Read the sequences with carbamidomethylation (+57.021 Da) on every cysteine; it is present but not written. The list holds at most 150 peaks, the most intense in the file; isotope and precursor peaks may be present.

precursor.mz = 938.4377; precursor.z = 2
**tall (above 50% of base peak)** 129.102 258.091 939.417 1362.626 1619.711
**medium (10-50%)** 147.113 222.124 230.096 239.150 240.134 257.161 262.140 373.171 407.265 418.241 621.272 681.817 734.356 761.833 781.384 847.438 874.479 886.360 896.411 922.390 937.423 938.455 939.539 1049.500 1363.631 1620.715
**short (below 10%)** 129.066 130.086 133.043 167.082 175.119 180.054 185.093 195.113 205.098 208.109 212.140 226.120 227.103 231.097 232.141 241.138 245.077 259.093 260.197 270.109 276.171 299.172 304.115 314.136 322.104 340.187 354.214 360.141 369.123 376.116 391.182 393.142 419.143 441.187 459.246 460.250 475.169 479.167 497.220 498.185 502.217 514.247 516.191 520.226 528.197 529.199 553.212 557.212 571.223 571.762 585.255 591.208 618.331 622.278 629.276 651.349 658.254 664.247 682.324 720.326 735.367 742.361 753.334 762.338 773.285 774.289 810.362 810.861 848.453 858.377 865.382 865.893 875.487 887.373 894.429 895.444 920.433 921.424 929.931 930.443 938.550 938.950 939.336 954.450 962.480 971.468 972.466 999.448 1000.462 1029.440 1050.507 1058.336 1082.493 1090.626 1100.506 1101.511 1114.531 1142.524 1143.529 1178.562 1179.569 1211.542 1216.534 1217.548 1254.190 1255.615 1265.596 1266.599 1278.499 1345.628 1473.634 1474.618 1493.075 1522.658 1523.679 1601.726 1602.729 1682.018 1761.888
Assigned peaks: y1 +K (147.113) | y2 +D (262.140) | y3 +E (391.182) | y4 +E (520.226) | y5 +T (621.272) | y6 +I (734.356) | y7 +I (847.438) | y8 +D (962.480) | y9 +S (1049.500) | y12 +PSE (1362.626) | y12 2+ (681.817) | y13 +C (1522.658) | y13 2+ (761.833) | y14 +P (1619.711) | y14 2+ (810.362) | b2 +KQ (257.161) | b3 +P (354.214) | b4 +C (514.247) | b9 (1029.440) | b10 +I (1142.524) | b10 2+ (571.762) | b15 2+ (865.382) | y1-H2O (129.102) | y1-NH3 (130.086) | y3-H2O (373.171) | y4-H2O (502.217) | b2-H2O (239.150) | b2-NH3 (240.134) | b4-NH3 (497.220) | parent-NH3 2+ (929.931) | int PS-H2O (167.082) | int PS (185.093) | int QP (226.120) | int PC-CO (230.096) | int TE (231.097) | int ED (245.077) | int PC (258.091) | int EE (259.093) | int SES (304.115) | int PSE (314.136) | int TEE (360.141) | int SESD (419.143) | int TEED (475.169) | int PSESD (516.191) | int PCPSE (571.223) | int PSESDI (629.276) | int PCPSES (658.254) | imm(C(cam)) (133.043) | b2-NH3 M+1 (241.138) | y5 M+1 (622.278) | y12 2+ M+1 (682.324) | y13 2+ M+1 (762.338) | y14 2+ M+1 (810.861) | y9 M+1 (1050.507) | b10 M+1 (1143.529) | y12 M+1 (1363.631) | y14 M+1 (1620.715)
Peptide: KQPCPSESDIITEEDK (confident)
PTMs: only the fixed ones
Theoretical neutral mass: 1874.8568 Da
Error: +2.2 ppm
Source protein: PC4 and SFRS1-interacting protein (PSIP1, O75475)
Observed mass: 1874.861 Da
Order not fixed by the main ion series: K1-Q2, P5-E7

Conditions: Taxon: Homo sapiens. Fragmentation | HCD.